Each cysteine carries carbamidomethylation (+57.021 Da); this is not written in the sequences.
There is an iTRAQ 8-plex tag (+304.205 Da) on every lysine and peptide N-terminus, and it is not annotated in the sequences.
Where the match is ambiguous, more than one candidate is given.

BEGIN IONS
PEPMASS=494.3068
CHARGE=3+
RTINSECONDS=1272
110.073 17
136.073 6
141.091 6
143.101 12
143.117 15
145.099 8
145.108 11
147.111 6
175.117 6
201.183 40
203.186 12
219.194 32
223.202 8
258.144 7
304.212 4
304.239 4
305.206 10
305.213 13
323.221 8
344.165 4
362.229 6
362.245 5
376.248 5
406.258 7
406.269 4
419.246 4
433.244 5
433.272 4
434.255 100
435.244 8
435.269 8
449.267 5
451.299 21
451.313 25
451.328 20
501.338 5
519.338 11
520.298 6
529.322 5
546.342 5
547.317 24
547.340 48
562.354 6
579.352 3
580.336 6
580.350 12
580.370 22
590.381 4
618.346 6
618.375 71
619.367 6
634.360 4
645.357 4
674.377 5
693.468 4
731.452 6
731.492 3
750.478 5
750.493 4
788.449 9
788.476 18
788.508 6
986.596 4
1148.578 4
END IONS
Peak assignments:
m/z 305.213: whole tag
m/z 406.258: a1+
m/z 434.255: b1+
m/z 451.313: y1+
m/z 519.338: a2+
m/z 529.322: b2-H2O+
m/z 547.340: b2+
m/z 562.354: y2-H2O+
m/z 580.370: y2+
m/z 590.381: a3+
m/z 618.375: b3+
m/z 693.468: y3+
m/z 731.452: b4+
m/z 750.478: y4+
m/z 788.476: b5+
Match: EIALGLEK (highly likely, 90%)
Modified residues: only the fixed ones | Precursor error: -9.2 ppm | Neutral mass: 1479.899 Da

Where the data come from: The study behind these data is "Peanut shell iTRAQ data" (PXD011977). Sample species: Arachis hypogaea. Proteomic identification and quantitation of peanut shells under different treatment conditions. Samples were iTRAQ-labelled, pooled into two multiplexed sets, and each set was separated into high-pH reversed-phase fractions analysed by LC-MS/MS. Conditions of this sample: run type: fraction series; material: shell; extract: high-pH reversed-phase peptide fraction; itraq channels: mixed treatment conditions. For digestion, trypsin was used. Acquisition was done on TripleTOF 5600.